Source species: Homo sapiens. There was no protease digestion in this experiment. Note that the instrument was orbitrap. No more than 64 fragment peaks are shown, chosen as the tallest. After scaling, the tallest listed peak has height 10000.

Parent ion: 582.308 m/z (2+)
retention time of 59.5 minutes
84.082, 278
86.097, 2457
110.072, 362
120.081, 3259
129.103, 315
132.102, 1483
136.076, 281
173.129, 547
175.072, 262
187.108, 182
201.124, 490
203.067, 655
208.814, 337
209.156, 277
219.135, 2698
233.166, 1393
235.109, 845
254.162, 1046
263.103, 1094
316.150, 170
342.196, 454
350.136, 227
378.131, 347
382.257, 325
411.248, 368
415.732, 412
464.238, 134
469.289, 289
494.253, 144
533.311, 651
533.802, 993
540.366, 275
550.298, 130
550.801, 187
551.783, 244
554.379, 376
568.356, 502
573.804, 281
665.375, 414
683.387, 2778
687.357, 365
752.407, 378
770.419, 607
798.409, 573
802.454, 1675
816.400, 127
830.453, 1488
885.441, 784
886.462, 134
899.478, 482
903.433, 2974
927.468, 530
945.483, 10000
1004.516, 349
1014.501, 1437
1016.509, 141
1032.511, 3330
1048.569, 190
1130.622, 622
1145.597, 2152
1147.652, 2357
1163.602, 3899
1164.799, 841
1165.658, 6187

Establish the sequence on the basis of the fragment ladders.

The precursor sits at m/z 582.308 with charge 2+, so the neutral mass is 1162.601 Da.

We read the b series from the N-terminus, starting from a proton (1.007):
b2 254.162: +253.155 = a mass that would fit P + R
b3 382.257: +128.095 = K
b4 469.289: +87.032 = S
b5 568.356: +99.067 = V
b6 683.387: +115.031 = D
b7 830.453: +147.066 = F
b8 945.483: +115.030 = D
b9 1032.511: +87.028 = S
Taking water and the last b ion from MH+ leaves 113.09 = L/I

Together the steps give <253.155>KSVDFDSL, with each open stretch written as its mass. L is written for L/I.

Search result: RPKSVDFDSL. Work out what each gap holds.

- RP: calculated 253.154, observed 253.155
Its calculated mass is 1162.598 Da, and the precursor gives 1162.601.

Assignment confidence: 99%
Fragment matches:
84.082	imm K-NH3
86.097	imm L/I
120.081	imm F
132.102	y_1
175.072	internal-DS-CO
187.108	internal-SV
201.124	y_2-H2O
203.067	internal-DS
219.135	y_2
235.109	internal-DF-CO
254.162	b_2
263.103	internal-DF
316.150	y_3-H2O
342.196	b_6++
350.136	internal-FDS
378.131	internal-DFD
382.257	b_3
415.732	b_7++
464.238	b_8-H2O++
469.289	b_4
540.366	a_5
568.356	b_5
665.375	b_6-H2O
683.387	b_6
802.454	a_7
830.453	b_7
927.468	b_8-H2O
945.483	b_8
1004.516	a_9
1014.501	b_9-H2O
1032.511	b_9
1163.602	precursor